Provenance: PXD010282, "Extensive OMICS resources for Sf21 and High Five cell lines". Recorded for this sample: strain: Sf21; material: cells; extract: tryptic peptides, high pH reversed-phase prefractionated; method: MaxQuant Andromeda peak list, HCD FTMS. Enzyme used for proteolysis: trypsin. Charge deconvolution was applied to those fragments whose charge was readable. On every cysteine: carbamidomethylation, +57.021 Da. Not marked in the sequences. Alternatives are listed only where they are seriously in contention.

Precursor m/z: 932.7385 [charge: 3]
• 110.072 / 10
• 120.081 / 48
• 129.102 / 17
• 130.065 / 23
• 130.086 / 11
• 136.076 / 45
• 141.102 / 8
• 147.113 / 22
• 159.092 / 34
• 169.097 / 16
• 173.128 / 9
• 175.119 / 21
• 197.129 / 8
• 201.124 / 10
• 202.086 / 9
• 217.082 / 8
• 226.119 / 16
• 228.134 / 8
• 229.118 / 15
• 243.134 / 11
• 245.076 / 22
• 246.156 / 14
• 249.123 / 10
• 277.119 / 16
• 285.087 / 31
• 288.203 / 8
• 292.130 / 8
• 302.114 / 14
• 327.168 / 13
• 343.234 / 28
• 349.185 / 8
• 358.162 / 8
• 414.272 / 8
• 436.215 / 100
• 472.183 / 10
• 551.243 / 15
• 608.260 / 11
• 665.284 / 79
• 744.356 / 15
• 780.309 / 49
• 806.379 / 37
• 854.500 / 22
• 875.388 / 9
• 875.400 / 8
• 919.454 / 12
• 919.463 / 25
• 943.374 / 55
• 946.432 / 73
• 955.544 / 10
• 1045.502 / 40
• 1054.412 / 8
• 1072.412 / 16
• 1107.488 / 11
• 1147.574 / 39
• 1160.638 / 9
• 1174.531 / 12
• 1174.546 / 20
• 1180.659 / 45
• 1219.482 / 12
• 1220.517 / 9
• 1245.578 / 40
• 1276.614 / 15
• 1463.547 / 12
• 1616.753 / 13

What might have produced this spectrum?
WDPSIGHGQEIIDEFEYDGGN[Deamidated]SSSR
ID confidence: very high, 99%

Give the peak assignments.
imm. H at 110.072, imm. F at 120.081, imm. Y at 136.076, imm. W at 159.092, internal SI-CO at 173.128, y(1) at 175.119, internal SI at 201.124, internal DE-CO at 217.082, internal ID at 229.118, internal EI at 243.134, internal DE at 245.076, internal EF-CO at 249.123, internal EF at 277.119, b(2) at 302.114, y(3) at 349.185, internal IDE at 358.162, y(4) at 436.215, y(9) 2+ at 472.183, y(5) at 551.243, y(6) at 608.260, y(7) at 665.284, y(8) at 780.309, y(9) at 943.374, y(10)-H2O at 1054.412, y(10) at 1072.412, b(10) at 1107.488, y(11) at 1219.482, y(13) at 1463.547

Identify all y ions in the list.
y1, y3, y4, y5, y6, y7, y8, y9, y10, y11 and y13.